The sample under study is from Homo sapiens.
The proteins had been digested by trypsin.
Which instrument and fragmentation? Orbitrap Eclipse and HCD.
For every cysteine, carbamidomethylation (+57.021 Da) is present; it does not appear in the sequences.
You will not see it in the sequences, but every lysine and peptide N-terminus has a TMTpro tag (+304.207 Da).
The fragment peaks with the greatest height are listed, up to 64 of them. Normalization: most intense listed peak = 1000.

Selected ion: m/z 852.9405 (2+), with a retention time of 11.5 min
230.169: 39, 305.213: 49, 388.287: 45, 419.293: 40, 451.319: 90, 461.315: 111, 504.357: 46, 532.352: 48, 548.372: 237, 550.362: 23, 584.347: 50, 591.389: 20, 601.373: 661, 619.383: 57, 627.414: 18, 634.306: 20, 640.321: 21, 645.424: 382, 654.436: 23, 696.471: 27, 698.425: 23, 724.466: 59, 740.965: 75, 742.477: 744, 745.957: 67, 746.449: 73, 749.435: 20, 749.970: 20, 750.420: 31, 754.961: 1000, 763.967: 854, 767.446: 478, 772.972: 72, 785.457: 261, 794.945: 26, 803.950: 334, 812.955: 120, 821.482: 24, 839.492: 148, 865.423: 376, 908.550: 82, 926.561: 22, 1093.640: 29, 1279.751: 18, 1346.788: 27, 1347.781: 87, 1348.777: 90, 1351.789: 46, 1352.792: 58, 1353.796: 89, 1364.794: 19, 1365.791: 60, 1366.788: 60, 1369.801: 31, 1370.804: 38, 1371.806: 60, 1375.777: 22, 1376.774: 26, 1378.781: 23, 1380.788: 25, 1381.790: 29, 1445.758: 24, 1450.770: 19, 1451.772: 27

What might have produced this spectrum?
RAS(+79.97)PS(+79.97)PPPK
Confidence in the match: confident, 99%

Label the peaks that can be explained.
305.213 → tag ion
451.319 → y1
461.315 → b1
504.357 → a2
532.352 → b2
548.372 → y2
601.373 → b3-H3PO4
627.414 → y3-H2O
645.424 → y3
698.425 → b4-H3PO4
724.466 → y4-H2O
742.477 → y4
803.950 → prec-H3PO4^2
865.423 → b5-H3PO4
908.550 → y6-H3PO4

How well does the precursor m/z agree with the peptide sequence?
Error +0.4 ppm vs. calculated m/z 852.9402.